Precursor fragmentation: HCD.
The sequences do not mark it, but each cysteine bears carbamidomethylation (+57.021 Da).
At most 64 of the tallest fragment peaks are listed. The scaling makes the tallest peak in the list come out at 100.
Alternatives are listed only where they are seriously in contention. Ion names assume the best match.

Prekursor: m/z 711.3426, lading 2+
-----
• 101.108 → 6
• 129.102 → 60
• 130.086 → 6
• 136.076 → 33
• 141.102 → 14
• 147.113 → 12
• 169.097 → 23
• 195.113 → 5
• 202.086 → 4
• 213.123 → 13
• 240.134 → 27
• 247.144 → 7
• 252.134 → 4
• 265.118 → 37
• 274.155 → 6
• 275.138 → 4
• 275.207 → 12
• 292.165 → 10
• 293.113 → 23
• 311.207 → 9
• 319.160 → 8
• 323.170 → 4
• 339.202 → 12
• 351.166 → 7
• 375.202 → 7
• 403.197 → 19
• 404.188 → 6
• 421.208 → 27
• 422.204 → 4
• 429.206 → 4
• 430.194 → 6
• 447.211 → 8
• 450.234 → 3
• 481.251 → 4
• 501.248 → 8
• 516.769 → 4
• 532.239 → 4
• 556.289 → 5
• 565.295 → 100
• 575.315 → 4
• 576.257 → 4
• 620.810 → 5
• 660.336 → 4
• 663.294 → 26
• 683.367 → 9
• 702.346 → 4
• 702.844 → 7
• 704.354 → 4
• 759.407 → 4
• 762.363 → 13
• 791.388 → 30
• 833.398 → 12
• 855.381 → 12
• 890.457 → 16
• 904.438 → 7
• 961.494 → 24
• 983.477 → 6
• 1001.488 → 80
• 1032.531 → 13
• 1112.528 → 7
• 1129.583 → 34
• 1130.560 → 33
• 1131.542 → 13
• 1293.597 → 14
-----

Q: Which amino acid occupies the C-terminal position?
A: K = lysine.

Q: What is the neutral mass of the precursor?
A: That works out to 1420.671 Da: (m/z − 1.00728) × 2.

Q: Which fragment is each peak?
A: 147.113 = y1 +K, 319.160 = y3 +GD, 576.257 = y5 +EQ, 663.294 = y6 +S, 762.363 = y7 +V, 833.398 = y8 +A, 904.438 = y9 +A, 1001.488 = y10 +P, 501.248 = y10²⁺, 1293.597 = y12 +YE, 292.165 = b2 +KY, 421.208 = b3 +E, 660.336 = b6 +PAA, 759.407 = b7 +V, 129.102 = y1-H2O, 130.086 = y1-NH3, 429.206 = y4-H2O, 430.194 = y4-NH3, 983.477 = y10-H2O, 1112.528 = y11-H2O, 274.155 = b2-H2O, 275.138 = b2-NH3, 403.197 = b3-H2O, 101.108 = a1, 702.346 = precursor-H2O²⁺, 240.134 = int. PAA, 339.202 = int. PAAV, 136.076 = imm Y

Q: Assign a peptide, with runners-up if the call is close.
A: {"KYEPAAVSEQGDK": "highly likely"}